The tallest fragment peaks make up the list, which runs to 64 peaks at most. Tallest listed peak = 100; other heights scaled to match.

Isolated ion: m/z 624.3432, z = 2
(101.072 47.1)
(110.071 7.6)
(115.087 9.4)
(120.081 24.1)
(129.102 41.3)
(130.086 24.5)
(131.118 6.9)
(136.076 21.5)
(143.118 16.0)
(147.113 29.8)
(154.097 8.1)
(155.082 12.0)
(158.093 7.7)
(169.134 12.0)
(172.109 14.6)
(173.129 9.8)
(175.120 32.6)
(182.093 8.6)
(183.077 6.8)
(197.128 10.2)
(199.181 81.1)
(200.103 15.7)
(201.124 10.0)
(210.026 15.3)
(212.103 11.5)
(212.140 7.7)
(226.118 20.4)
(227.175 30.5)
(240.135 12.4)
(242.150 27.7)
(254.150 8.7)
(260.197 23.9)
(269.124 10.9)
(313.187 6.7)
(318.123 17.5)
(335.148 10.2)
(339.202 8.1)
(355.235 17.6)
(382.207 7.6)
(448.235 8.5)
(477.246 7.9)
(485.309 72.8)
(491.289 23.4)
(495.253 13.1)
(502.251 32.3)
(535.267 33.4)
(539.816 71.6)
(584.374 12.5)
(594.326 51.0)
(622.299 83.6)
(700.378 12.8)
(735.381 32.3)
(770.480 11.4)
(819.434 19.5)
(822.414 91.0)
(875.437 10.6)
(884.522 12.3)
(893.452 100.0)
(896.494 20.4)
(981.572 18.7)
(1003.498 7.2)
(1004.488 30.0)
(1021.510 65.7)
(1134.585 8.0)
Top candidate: ILQASLSSLC[Carbamidomethyl]R
Match probability: 99%
Theoretical neutral mass: 1246.6704 Da
Precursor mass error: +1.2 ppm
Source protein: Dynein axonemal heavy chain 2 (DNAH2, Q9P225)
Measured neutral mass: 1246.672 Da
Order taken from the database: none
Peaks accounted for: 893.452 [y8]; 822.414 [y7]; 622.299 [y5]; 199.181 [a2]; 1021.510 [y9]; 101.072 [imm Q]; 535.267 [y4]; 175.120 [y1]; 502.251 [y9-H2O++]; 735.381 [y6]; 227.175 [b2]; 1004.488 [y9-NH3]; 242.150 [internal-LQ]; 355.235 [b3]; 318.123 [y2-NH3]; 200.103 [internal-QA]; 172.109 [internal-QA-CO]; 875.437 [y8-H2O]; 335.148 [y2]; 201.124 [internal-SL]; 173.129 [internal-SL-CO]; 448.235 [y3]; 1134.585 [y10]; 158.093 [y1-NH3]; 1003.498 [y9-H2O]; 313.187 [internal-LQA]
Probable second peptide in the scan: GLPPNSVVPQLK, charge 2, m/z 624.87; its peaks: 147.113 [y1]; 260.197 [y2]; 485.309 [y4]; 584.374 [y5]; 770.480 [y7]; 884.522 [y8]; 981.572 [y9]

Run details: Sample origin: Homo sapiens. Sample details: material: ejaculated spermatozoa. Protease: trypsin. The fragmentation method was HCD.